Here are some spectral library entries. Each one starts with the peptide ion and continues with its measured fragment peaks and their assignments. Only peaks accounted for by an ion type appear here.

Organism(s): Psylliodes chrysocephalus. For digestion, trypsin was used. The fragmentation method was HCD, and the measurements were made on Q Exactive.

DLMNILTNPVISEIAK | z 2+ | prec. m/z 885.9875
200.139 16 y2-H2O
201.123 38 a2
218.150 13 y2
228.134 15 internal NI
229.118 60 b2
246.091 49 internal MN
311.172 6 internal NPV
331.233 9 y3
359.174 20 internal LMN
360.158 31 b3
446.206 7 a4
457.174 8 b4-NH3
460.279 7 y4
472.260 6 internal LMNI
474.201 67 b4
526.289 8 internal PVISE
547.308 39 y5
559.290 14 a5
570.257 14 b5-NH3
587.285 49 b5
639.374 9 internal PVISEI
660.395 16 y6
683.341 6 b6-NH3
784.389 6 b7-NH3
856.514 76 y8
970.556 39 y9
1071.604 76 y10
1166.677 6 y11-H2O
1184.688 100 y11
1297.771 17 y12
1411.817 15 y13
Conf.: 99%

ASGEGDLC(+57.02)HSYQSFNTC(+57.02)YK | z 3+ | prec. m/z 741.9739
159.076 63 b2
187.071 43 internal GE
198.087 46 b3-H2O
216.098 12 b3
310.176 24 y2
317.145 17 a4
345.137 10 b4
470.206 21 y3
571.254 25 y4
685.297 37 y5
717.809 26 y11++
797.821 24 y12++
832.364 27 y6
854.367 30 y13++
911.881 15 y14++
919.398 61 y7
931.380 12 y15-H2O++
931.886 20 y15-H2O++ M+1
940.391 100 y15++
1004.910 19 y16++
1024.413 13 y17-H2O++
1030.436 11 y8-NH3
1033.422 96 y17++
1047.458 19 y8
1068.427 12 y18-NH3++
1076.938 30 y18++
1210.516 20 y9
1297.556 35 y10
1434.611 14 y11
Conf.: 99%

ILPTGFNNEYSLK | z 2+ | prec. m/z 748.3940
120.081 4 F immonium
129.103 5 y1-H2O
130.086 4 y1-NH3
136.076 17 Y immonium
147.113 10 y1
171.113 15 internal PT-CO
199.108 14 internal PT
199.181 31 a2
227.175 12 b2
238.118 3 internal PTG-H2O
256.129 3 internal PTG
260.196 3 y2
347.229 6 y3
510.294 6 y4
586.782 6 y10++
626.304 6 y11-H2O++
635.309 100 y11++
639.335 3 y5
691.851 6 y12++
753.379 4 y6
867.417 8 y7
1014.492 5 y8
1071.510 28 y9
1172.557 19 y10
1269.610 26 y11
Conf.: 99%

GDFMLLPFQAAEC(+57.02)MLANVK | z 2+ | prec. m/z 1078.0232
217.135 7 internal ML-CO
245.131 9 internal ML
251.121 5 internal FM-CO
279.116 15 internal FM
320.124 31 b3
373.187 10 internal PFQ
392.200 14 internal FML
431.261 8 y4
444.223 6 internal PFQA
451.164 22 b4
536.254 15 a5
564.249 42 b5
644.303 6 internal PFQAAE
649.334 6 a6
677.331 12 b6
739.859 9 y13++
796.401 6 y14++
964.452 7 y8
1035.495 11 y9
1106.528 13 y10
1478.714 100 y13
1591.802 12 y14
Conf.: 99%

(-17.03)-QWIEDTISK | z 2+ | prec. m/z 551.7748
84.045 6 a1
84.081 7 K-NH3 immonium
86.097 100 L/I immonium
101.071 9 Q immonium
102.055 6 E immonium
129.102 12 y1-H2O
130.087 5 y1-NH3
147.113 11 y1
159.092 7 W immonium
197.129 6 internal TI-H2O
201.124 10 internal IS
215.139 13 internal TI
234.145 13 y2
243.133 9 internal IE
270.124 9 a2
298.119 8 b2
448.277 5 y4
563.306 12 y5
692.346 24 y6
805.428 6 y7
Conf.: 99%

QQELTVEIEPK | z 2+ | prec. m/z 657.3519
101.071 7 a1
129.102 17 y1-H2O
147.113 12 y1
173.128 6 internal TV-CO
201.123 15 internal TV
215.139 8 internal LT
226.155 14 y2-H2O
239.113 11 b2-H2O
240.098 51 b2-NH3
244.165 100 y2
257.124 11 b2
355.198 22 y3-H2O
368.155 9 b3-H2O
369.140 49 b3-NH3
373.207 8 y3
443.251 5 internal ELTV
482.223 6 b4-NH3
486.294 10 y4
583.272 7 b5-NH3
615.336 23 y5
648.346 85 precursor-H2O++
714.404 24 y6
810.397 14 b7-H2O
815.451 42 y7
928.533 18 y8
1052.524 18 b9-H2O
1057.576 20 y9
Conf.: 99%